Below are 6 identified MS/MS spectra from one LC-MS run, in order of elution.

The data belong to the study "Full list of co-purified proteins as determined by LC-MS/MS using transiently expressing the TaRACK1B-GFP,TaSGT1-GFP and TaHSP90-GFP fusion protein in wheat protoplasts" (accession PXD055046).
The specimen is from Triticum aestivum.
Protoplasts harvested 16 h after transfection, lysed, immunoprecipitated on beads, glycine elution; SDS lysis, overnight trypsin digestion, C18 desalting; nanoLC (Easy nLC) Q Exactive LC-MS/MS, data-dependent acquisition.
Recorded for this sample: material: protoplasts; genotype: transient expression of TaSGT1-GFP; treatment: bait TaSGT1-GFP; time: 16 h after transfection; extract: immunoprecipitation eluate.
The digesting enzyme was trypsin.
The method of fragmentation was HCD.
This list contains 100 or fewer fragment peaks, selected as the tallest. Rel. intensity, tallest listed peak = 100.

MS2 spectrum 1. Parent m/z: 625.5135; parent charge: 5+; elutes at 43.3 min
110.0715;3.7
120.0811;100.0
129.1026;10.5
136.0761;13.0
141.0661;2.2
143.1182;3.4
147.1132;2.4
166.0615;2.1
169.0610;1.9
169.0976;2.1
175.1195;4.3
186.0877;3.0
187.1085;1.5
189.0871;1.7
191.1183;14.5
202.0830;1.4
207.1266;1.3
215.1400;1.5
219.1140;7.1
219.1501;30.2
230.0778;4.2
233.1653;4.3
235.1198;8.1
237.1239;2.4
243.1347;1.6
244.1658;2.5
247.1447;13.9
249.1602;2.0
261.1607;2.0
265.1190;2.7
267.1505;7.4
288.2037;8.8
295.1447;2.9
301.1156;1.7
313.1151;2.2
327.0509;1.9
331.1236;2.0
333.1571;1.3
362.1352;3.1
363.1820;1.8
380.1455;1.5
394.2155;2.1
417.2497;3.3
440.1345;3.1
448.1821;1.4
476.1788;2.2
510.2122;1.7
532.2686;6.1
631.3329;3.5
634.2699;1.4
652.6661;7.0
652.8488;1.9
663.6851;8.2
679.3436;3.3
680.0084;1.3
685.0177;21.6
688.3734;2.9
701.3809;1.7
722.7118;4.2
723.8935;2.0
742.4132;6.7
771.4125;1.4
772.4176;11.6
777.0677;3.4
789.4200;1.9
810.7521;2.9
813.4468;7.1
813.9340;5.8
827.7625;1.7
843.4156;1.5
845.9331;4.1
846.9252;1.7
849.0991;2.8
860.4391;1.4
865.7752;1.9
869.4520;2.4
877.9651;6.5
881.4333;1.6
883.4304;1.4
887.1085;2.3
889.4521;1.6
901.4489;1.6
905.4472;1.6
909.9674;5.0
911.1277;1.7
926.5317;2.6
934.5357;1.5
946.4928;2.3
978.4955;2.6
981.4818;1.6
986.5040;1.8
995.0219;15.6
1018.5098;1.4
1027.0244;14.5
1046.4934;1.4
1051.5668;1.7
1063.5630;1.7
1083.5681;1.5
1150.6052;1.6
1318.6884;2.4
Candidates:
1. VFFANDTYLPHQM[Oxidation]PAALKPYRDDELR: 0.99
Chemical formula: C142H211N37O41S | Bond coverage: 19 of 25 | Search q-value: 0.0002 | Observed mass: 3122.531 Da | Order taken from the database: V1-F2, L17-D22
Fragment ions: H immonium 110.0715, F immonium 120.0811, Y immonium 136.0761, internal PA 169.0976, y1 175.1195, internal AN 186.0877, internal FA-CO 191.1183, internal ND-CO 202.0830, internal PH-CO 207.1266, internal EL-CO 215.1400, internal FA 219.1140, a2 219.1501, internal ND 230.0778, internal PH 235.1198, internal TY-CO 237.1239, internal EL 243.1347, b2 247.1447, internal TY 265.1190, internal FF-CO 267.1505, y2 288.2037, internal FF 295.1447, internal AND 301.1156, internal NDT-H2O 313.1151, internal NDT 331.1236, internal FAN 333.1571, internal DTY-H2O 362.1352, internal PHQ 363.1820, internal DTY 380.1455, b3 394.2155, y3 417.2497, internal FAND 448.1821, internal PHQM[Oxidation] 510.2122, y4 532.2686, y16^3 652.6661, y10^2 652.8488, y17^3 685.0177, y11^2 688.3734, y18^3 722.7118, y12^2 723.8935, y13^2 772.4176, y19^3 777.0677, y20^3 810.7521, y14-CH4SO^2 813.9340, y14^2 845.9331, y21^3 849.0991, y15-CH4SO^2 877.9651, y22^3 887.1085, y15-NH3^2 901.4489, y15^2 909.9674, y16-CH4SO^2 946.4928, y16^2 978.4955, y17-CH4SO^2 995.0219, y17-NH3^2 1018.5098, y17^2 1027.0244, y8-NH3 1046.4934, y18-CH4SO^2 1051.5668, y18^2 1083.5681

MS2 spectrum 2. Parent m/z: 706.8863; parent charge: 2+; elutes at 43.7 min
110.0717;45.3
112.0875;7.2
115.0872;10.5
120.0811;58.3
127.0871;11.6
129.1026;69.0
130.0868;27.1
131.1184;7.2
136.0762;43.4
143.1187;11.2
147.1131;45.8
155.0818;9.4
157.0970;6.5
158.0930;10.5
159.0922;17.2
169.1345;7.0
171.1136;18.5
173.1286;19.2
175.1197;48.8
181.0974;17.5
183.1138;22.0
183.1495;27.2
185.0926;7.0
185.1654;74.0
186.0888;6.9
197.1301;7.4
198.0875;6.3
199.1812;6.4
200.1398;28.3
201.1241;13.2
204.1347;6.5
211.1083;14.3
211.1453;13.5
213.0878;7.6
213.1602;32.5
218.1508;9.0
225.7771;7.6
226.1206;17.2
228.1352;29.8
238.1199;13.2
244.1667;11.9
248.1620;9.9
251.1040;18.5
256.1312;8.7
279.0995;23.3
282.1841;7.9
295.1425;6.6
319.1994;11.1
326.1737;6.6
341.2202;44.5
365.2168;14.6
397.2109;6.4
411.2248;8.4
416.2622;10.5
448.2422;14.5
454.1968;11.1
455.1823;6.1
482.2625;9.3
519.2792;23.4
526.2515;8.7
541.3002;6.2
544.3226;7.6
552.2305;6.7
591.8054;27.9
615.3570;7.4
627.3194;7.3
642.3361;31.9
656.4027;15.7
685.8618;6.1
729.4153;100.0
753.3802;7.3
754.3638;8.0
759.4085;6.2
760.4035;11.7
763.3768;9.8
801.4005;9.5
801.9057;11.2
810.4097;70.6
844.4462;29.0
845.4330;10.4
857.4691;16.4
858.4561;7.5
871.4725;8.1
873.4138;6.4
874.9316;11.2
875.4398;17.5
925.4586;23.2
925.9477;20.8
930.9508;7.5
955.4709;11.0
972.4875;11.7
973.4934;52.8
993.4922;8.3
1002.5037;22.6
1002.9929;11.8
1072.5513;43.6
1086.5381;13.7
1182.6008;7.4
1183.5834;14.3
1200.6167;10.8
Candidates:
1. LVQVEDPLAEATK: 0.99
Chemical formula: C62H105N15O22 | Bond coverage: 10 of 12 | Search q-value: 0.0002 | Observed mass: 1411.758 Da | Order taken from the database: L1-V2, P7-L8
Fragment ions: y1-H2O 129.1026, y1-NH3 130.0868, y1 147.1131, a2 185.1654, b2 213.1602, y2 248.1620, internal PLA 282.1841, y3 319.1994, internal DPL 326.1737, b3 341.2202, y7^2 365.2168, internal DPLA 397.2109, internal PLAE 411.2248, y4 448.2422, internal PLAEA 482.2625, y5 519.2792, y11-H2O^2 591.8054, y7 729.4153, y8 844.4462, y9-H2O 955.4709, y9 973.4934, y10 1072.5513, y11-H2O 1182.6008, y11-NH3 1183.5834, y11 1200.6167

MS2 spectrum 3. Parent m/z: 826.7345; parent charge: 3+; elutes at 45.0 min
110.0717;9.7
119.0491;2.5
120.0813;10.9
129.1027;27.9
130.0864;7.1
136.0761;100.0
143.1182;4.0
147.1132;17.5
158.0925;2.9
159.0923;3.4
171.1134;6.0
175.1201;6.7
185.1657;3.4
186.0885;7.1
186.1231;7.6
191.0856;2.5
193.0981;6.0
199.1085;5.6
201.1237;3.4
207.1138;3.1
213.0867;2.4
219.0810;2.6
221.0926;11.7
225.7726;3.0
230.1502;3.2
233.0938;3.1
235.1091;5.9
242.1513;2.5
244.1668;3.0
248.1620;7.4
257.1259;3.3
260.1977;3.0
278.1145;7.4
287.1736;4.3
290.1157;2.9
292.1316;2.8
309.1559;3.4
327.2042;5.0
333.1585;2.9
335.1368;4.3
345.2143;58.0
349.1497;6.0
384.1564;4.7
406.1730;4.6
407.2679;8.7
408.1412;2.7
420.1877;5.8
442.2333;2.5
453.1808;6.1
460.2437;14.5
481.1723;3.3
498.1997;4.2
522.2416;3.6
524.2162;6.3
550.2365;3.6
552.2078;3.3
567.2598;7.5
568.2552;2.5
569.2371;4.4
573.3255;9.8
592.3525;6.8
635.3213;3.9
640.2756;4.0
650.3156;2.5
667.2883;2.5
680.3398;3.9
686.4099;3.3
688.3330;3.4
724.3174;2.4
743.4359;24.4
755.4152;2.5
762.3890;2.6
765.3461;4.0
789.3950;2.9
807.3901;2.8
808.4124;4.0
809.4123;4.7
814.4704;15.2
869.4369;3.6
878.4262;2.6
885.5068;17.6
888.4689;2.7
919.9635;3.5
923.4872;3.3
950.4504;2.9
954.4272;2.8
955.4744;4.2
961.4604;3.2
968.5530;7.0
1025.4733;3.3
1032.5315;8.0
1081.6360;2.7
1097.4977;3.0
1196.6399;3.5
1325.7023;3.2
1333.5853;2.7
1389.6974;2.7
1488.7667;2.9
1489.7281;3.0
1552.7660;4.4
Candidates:
1. YGYNAATGKYEDLM[Oxidation]AAGIIDPTK: 0.99
Chemical formula: C110H168N26O37S | Bond coverage: 19 of 22 | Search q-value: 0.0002 | Observed mass: 2477.182 Da | Order taken from the database: Y1-G2, G8-K9, E11-D12
Fragment ions: y1-H2O 129.1027, y1-NH3 130.0864, Y immonium 136.0761, internal GI-CO 143.1182, y1 147.1132, internal NA-CO 158.0925, internal GI 171.1134, internal NA 186.0885, internal GK 186.1231, internal M[Oxidation]A-CO 191.0856, a2 193.0981, internal PT 199.1085, internal DP 213.0867, internal M[Oxidation]A 219.0810, b2 221.0926, y2-H2O 230.1502, internal AGI 242.1513, y2 248.1620, internal NAA 257.1259, internal YN 278.1145, internal TGK 287.1736, internal M[Oxidation]AA 290.1157, y3-H2O 327.2042, internal GYN 335.1368, y3 345.2143, internal YNA 349.1497, b3 384.1564, internal GYNA 406.1730, internal YED 408.1412, internal YNAA 420.1877, y4-H2O 442.2333, y4 460.2437, b4-NH3 481.1723, b4 498.1997, b5-NH3 552.2078, b5 569.2371, y5 573.3255, b6 640.2756, b12^2 667.2883, y6 686.4099, y7 743.4359, y8 814.4704, y16^2 869.4369, y9 885.5068, y17^2 919.9635, y18-CH4SO^2 923.4872, y18^2 955.4744, y10 1032.5315, y13-CH4SO 1325.7023, b12 1333.5853, y13 1389.6974, y14-CH4SO 1488.7667, y14 1552.7660

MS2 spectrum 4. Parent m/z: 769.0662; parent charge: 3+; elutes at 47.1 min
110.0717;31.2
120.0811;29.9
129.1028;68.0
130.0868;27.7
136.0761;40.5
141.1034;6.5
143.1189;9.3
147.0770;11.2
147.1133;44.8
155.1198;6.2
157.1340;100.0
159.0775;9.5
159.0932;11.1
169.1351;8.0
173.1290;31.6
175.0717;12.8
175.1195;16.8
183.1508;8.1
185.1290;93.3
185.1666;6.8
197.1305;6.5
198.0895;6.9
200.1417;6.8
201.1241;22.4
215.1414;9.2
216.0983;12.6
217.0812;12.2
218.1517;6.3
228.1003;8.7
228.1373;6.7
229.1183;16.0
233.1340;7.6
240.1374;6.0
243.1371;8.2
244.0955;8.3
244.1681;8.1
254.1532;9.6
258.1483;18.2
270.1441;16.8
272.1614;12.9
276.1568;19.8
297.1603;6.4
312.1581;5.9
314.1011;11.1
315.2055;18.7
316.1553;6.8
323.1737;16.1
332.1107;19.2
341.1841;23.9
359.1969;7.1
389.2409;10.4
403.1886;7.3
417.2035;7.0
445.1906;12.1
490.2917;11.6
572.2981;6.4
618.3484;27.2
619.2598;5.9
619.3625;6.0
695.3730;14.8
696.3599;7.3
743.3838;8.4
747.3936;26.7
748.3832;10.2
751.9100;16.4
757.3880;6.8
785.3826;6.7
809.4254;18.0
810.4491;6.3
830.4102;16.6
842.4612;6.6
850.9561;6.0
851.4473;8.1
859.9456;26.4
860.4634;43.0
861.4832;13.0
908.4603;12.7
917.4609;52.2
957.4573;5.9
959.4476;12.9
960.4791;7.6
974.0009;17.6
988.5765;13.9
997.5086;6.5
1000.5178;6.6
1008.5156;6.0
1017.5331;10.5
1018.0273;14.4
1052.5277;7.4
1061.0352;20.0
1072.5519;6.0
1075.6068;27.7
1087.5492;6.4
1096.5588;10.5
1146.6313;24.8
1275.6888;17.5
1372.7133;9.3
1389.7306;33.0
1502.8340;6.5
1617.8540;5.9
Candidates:
1. LASSIDTDINEASKLEGATLEK: 0.99
Chemical formula: C97H165N25O39 | Bond coverage: 20 of 21 | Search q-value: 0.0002 | Observed mass: 2304.177 Da | Order taken from the database: G17-A18
Fragment ions: y1-H2O 129.1028, y1-NH3 130.0868, internal SS-CO 147.0770, y1 147.1133, a2 157.1340, internal AS 159.0775, internal SI-CO 173.1290, internal SS 175.0717, b2 185.1290, internal TL-H2O 197.1305, internal IN-CO 200.1417, internal SI 201.1241, internal TL 215.1414, internal NE-CO 216.0983, internal DT 217.0812, internal IN 228.1373, internal ID 229.1183, internal LE 243.1371, internal NE 244.0955, a3 244.1681, b3-H2O 254.1532, y2-H2O 258.1483, b3 272.1614, y2 276.1568, internal DTD-H2O 314.1011, internal DTD 332.1107, b4-H2O 341.1841, b4 359.1969, y3 389.2409, internal SIDT 417.2035, y4 490.2917, y6 618.3484, y13^2 695.3730, y7 747.3936, y14^2 751.9100, b8-H2O 785.3826, y15^2 809.4254, y8-H2O 842.4612, y16-H2O^2 850.9561, y16-NH3^2 851.4473, y16^2 859.9456, y8 860.4634, b18^2 908.4603, y17^2 917.4609, y18^2 974.0009, y9 988.5765, y19-H2O^2 1008.5156, y19^2 1017.5331, y19^2+i 1018.0273, y20-NH3^2 1052.5277, y20^2 1061.0352, y10 1075.6068, y21-H2O^2 1087.5492, y21^2 1096.5588, y11 1146.6313, y12 1275.6888, y13-NH3 1372.7133, y13 1389.7306, y14 1502.8340, y15 1617.8540

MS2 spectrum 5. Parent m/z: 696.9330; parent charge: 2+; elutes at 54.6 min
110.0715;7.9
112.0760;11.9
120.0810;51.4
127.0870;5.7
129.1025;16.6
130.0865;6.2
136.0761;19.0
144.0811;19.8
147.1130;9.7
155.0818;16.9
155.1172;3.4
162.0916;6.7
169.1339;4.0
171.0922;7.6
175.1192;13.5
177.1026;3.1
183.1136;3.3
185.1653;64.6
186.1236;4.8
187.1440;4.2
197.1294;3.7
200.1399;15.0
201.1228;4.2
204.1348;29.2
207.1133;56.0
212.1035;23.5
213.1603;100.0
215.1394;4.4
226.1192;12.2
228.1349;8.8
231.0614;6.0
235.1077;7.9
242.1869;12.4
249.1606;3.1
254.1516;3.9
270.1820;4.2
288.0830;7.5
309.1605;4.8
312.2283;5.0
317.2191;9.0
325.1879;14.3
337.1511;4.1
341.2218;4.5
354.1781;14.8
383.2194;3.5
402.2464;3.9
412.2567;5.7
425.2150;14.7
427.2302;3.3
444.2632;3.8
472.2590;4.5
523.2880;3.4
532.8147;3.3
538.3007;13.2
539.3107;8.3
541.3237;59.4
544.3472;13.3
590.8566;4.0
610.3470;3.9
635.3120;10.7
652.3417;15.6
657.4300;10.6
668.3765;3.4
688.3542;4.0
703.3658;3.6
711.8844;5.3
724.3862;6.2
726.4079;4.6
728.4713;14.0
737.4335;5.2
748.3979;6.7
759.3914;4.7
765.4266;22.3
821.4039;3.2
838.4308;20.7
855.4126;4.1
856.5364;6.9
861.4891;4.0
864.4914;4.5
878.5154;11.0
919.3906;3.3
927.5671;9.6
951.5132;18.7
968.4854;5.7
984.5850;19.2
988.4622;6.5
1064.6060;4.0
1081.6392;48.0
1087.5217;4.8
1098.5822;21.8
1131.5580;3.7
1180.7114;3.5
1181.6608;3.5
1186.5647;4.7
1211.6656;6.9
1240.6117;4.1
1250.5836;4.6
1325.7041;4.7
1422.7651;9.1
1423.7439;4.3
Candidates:
1. LVVPGAQAINLIGK: 0.99
Chemical formula: C64H113N17O17 | Bond coverage: 10 of 13 | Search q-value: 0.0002 | Observed mass: 1391.851 Da | Order taken from the database: L1-V2, A6-Q7, N10-L11
Fragment ions: y1-H2O 129.1025, y1-NH3 130.0865, y1 147.1130, a2 185.1653, y2-H2O 186.1236, y2 204.1348, b2 213.1603, internal PGA 226.1192, internal VPG 254.1516, b3 312.2283, y3 317.2191, internal VPGA 325.1879, internal INL 341.2218, internal PGAQ 354.1781, internal AINL 412.2567, internal PGAQA 425.2150, internal QAIN 427.2302, y11-NH3^2 532.8147, internal PGAQAI 538.3007, y11^2 541.3237, y5 544.3472, y12^2 590.8566, y6 657.4300, y7 728.4713, y9 927.5671, y10 984.5850, y11-NH3 1064.6060, y11 1081.6392, y12 1180.7114

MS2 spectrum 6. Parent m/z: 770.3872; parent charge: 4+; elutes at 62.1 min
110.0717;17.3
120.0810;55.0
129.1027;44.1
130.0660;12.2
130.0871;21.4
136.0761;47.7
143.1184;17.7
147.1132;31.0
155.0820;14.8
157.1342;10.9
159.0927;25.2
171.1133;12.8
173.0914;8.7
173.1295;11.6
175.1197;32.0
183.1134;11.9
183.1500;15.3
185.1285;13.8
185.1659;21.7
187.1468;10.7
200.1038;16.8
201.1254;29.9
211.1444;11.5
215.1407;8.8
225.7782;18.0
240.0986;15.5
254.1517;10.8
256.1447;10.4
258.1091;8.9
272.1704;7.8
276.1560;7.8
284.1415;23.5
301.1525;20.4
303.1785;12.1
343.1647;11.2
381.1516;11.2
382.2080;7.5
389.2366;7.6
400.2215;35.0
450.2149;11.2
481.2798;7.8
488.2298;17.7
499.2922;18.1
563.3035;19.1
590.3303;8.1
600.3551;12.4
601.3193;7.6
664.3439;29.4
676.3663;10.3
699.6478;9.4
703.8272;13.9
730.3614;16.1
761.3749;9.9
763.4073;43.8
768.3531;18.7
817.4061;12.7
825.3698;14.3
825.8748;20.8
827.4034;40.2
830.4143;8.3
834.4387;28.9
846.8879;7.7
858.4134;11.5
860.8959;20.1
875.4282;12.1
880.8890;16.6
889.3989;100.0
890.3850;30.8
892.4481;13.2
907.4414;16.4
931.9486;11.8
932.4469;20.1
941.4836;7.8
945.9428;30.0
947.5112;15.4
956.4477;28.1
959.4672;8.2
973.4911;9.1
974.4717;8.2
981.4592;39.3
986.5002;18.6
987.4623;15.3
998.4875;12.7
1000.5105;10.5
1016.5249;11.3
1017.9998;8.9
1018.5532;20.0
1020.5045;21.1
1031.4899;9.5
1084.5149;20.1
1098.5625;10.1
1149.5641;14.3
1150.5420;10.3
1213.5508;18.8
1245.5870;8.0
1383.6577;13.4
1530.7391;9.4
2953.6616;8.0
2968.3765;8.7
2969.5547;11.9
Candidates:
1. DQHLGLQGEHQYENAGLAVALASTWLEK: 0.99
Chemical formula: C136H208N38O44 | Bond coverage: 17 of 27 | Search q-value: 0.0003 | Observed mass: 3077.520 Da | Order taken from the database: D1-H3, L4-L6, Q7-Y12, T24-W25
Fragment ions: H immonium 110.0717, y1-H2O 129.1027, y2-NH3^2 130.0660, y1-NH3 130.0871, Y immonium 136.0761, y1 147.1132, W immonium 159.0927, y2 276.1560, b3 381.1516, y6^2 382.2080, y3 389.2366, b6 664.3439, y5 676.3663, b12^2 703.8272, y6 763.4073, b13^2 768.3531, y7-NH3 817.4061, b14^2 825.3698, b14^2+i 825.8748, y7 834.4387, b15^2 860.8959, b16-NH3^2 880.8890, b16^2 889.3989, b17^2 945.9428, y8 947.5112, b18^2 981.4592, y9 1018.5532, b22-H2O^2 1149.5641